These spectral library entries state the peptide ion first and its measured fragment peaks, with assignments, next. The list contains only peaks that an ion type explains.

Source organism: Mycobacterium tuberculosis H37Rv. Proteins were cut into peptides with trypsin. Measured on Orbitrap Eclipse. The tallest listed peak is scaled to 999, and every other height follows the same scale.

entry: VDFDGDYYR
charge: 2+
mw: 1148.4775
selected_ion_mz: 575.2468
mzs: [120.081, 136.076, 175.119, 187.108, 215.103, 501.248, 616.274, 673.297, 788.325, 935.394, 1032.415, 1050.418]
intensities: [595, 168, 218, 301, 353, 489, 91, 999, 692, 932, 94, 630]
assignment: ["imm(F)", "imm(Y)", "y1", "a2", "b2", "y3", "y4", "y5", "y6", "y7", "y8-H2O", "y8"]
Match probability: 0.99